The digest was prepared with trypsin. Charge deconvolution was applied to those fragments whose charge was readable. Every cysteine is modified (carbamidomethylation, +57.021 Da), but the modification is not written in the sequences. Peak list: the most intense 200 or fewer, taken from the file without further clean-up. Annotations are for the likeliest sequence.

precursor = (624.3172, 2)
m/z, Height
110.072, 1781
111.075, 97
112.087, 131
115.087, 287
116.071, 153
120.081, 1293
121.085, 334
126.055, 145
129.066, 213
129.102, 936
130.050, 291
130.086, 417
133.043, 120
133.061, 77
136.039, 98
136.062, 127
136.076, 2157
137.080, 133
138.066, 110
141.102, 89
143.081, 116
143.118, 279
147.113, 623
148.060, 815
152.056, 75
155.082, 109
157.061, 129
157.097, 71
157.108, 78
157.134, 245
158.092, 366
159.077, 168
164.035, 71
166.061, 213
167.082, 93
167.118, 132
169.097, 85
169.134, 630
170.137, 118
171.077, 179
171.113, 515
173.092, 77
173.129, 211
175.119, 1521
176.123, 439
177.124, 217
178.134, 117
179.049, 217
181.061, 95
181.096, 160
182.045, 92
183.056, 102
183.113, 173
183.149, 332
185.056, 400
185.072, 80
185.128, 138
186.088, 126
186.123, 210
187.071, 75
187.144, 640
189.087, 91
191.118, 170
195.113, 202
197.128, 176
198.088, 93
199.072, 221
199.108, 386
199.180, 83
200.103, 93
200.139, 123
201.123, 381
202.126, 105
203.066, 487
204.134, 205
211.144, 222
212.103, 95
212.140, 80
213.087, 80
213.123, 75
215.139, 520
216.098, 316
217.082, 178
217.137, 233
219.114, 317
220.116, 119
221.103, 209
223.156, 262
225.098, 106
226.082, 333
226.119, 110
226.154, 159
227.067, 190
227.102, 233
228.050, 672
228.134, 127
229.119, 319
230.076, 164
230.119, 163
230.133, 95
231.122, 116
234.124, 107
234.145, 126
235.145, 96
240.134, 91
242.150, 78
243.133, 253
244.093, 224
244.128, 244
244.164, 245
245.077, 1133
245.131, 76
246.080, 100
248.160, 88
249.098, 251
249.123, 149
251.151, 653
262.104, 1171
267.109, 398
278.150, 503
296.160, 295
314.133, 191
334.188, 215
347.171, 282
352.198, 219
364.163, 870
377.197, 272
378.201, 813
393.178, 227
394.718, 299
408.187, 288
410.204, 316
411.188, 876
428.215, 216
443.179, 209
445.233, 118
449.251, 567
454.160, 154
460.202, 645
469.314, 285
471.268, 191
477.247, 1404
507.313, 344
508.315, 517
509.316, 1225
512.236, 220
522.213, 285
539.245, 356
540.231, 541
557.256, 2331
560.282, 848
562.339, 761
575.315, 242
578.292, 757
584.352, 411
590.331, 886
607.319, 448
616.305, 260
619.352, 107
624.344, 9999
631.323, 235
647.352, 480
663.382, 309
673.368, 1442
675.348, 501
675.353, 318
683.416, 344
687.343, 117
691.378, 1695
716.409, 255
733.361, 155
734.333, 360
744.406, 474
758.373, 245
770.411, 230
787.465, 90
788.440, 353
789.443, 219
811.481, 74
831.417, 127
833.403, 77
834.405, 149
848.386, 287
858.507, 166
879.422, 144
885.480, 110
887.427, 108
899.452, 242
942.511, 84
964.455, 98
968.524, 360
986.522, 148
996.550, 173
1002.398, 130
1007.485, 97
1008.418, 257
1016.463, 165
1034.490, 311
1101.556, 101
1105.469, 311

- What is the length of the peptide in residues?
  Peptide length = 11 residues.

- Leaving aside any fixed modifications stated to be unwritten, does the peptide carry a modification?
  Negative.

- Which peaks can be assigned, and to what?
  y1+ +E = 148.06, y2+ +N = 262.10, y4+ +PT = 460.20, y5+ +P = 557.26, b2+ +LP = 211.14, b4+ +EH = 477.25, b5+ +I = 590.33, b6+ +T = 691.38, b7++ +P = 394.72, b8+ +P = 885.48, b9+ +T = 986.52, y1-H2O+ = 130.05, y2-H2O+ = 244.09, y2-NH3+ = 245.08, y4-NH3+ = 443.18, y5-H2O+ = 539.25, y5-NH3+ = 540.23, b6-H2O+ = 673.37, b9-H2O+ = 968.52, a2+ = 183.15, a4+ = 449.25, a5+ = 562.34, a6+ = 663.38, TPP-H2O internal = 278.15, TPP internal = 296.16, HIT-H2O internal = 334.19, HIT internal = 352.20, PEH internal = 364.16, PPTN internal = 410.20, PEHIT internal = 578.29, PEHITP internal = 675.35, immonium H = 110.07, immonium H 13C = 111.08, y2-NH3+ 13C = 246.08

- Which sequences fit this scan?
  LPEHITPPTNE
Probability: 99%